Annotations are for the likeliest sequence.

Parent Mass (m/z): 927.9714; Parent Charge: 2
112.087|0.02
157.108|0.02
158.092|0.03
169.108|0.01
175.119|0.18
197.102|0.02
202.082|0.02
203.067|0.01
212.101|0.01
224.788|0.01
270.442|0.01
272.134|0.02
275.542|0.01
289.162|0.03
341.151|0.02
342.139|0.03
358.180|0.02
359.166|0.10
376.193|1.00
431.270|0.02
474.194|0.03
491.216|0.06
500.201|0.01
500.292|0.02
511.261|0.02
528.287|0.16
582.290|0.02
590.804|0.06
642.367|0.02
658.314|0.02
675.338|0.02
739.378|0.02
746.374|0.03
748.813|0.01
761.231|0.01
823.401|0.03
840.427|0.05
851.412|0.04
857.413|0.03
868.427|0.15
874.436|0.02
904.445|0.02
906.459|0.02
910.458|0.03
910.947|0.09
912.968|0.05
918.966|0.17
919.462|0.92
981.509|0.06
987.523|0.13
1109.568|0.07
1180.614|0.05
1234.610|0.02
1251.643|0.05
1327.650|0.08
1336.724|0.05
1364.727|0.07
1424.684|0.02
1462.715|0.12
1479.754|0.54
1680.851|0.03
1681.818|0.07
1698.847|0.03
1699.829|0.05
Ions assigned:
175.119: y(1)
289.162: y(2)
376.193: y(3)
491.216: y(4)
675.338: y(6)
746.374: y(7)
874.436: y(8)
987.523: y(9)
1327.650: y(12)
1698.847: y(16)
528.287: b(5)
739.378: b(7)
868.427: b(8)
981.509: b(9)
1109.568: b(10)
1180.614: b(11)
590.804: b(11)^2
1251.643: b(12)
1364.727: b(13)
1479.754: b(14)
157.108: y(1)-18
158.092: y(1)-17
272.134: y(2)-17
358.180: y(3)-18
359.166: y(3)-17
474.194: y(4)-17
658.314: y(6)-17
857.413: y(8)-17
1424.684: y(13)-17
1681.818: y(16)-17
197.102: b(2)-17
511.261: b(5)-17
582.290: b(11)-17^2
1234.610: b(12)-17
1462.715: b(14)-17
500.292: a(5)
840.427: a(8)
1336.724: a(13)
918.966: precursor-18^2
919.462: precursor-17^2
202.082: int. SN
203.067: int. DS
212.101: int. NP
112.087: imm. R-17
Candidate: RGLSNPNELQAAIDSNR, probability 99%
Modifications: none
Formula: C75H127N27O28
Calculated monoisotopic mass: 1853.9344 Da
Matched intensity: 90%
Backbone bonds with an ion: 12 of 16
Protein match: AT-rich interactive domain-containing protein 3A (ARID3A, Q99856)
Protein positions: 330-346
Species: Homo sapiens
Order taken from the database: G2-N5, P6-N7

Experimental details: Taxon: Homo sapiens. Protease used: trypsin. Ions fragmented via HCD.